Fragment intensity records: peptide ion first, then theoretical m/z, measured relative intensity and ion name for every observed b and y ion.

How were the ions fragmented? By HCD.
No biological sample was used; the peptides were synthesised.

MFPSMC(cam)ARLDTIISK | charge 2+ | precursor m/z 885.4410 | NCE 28
147.113 (60) (y1)
234.145 (256) (y2)
279.116 (83) (b2)
347.229 (161) (y3)
561.361 (116) (y5)
655.788 (43) (b11++)
712.330 (34) (b12++)
746.387 (1000) (y13++)
768.872 (30) (b13++)
812.388 (27) (b14++)
819.921 (125) (y14++)
1094.494 (29) (b9)
1176.641 (31) (y10)
1209.521 (75) (b10)
1307.681 (32) (y11)
1310.569 (48) (b11)
1394.713 (24) (y12)
1423.653 (158) (b12)
1491.766 (166) (y13)
1536.737 (199) (b13)

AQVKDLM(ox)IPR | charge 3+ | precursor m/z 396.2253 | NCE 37
136.589 (37) (y2++)
175.119 (835) (y1)
200.103 (341) (b2)
272.172 (1000) (y2)
385.256 (406) (y3)
444.752 (138) (y7++)
532.291 (155) (y4)
542.293 (66) (b5)
645.375 (186) (y5)
655.377 (53) (b6)
760.402 (345) (y6)

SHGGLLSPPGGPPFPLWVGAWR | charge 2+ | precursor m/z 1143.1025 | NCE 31
175.119 (71) (y1)
225.098 (348) (b2)
282.120 (108) (b3)
339.141 (235) (b4)
361.198 (45) (y2)
432.235 (22) (y3)
452.225 (512) (b5)
489.257 (171) (y4)
565.309 (411) (b6)
588.325 (106) (y5)
651.336 (11) (b14++)
652.341 (630) (b7)
663.361 (67) (y11++)
749.394 (55) (b8)
768.909 (75) (y14++)
774.405 (78) (y6)
817.436 (845) (y15++)
846.447 (12) (b9)
860.952 (26) (y16++)
887.489 (18) (y7)
903.468 (21) (b10)
960.490 (96) (b11)
984.541 (208) (y8)
1031.057 (6) (y20++)
1057.542 (10) (b12)
1099.587 (22) (y21++)
1131.610 (21) (y9)
1228.663 (55) (y10)
1301.664 (37) (b14)
1325.715 (252) (y11)
1382.737 (87) (y12)
1439.758 (131) (y13)
1511.801 (9) (b16)
1536.811 (236) (y14)
1633.864 (1000) (y15)
1697.880 (10) (b17)
1720.896 (320) (y16)
1833.980 (89) (y17)
1947.064 (9) (y18)

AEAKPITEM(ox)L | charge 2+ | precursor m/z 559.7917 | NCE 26
132.102 (156) (y1)
201.087 (682) (b2)
272.124 (138) (b3)
279.137 (783) (y2)
400.219 (93) (b4)
408.180 (97) (y3)
420.727 (216) (b8++)
494.244 (389) (b9++)
497.272 (26) (b5)
509.228 (147) (y4)
524.273 (27) (y9++)
610.356 (400) (b6)
711.404 (277) (b7)
719.364 (394) (y6)
840.446 (1000) (b8)
847.459 (192) (y7)
918.496 (750) (y8)
987.482 (364) (b9)
1047.539 (33) (y9)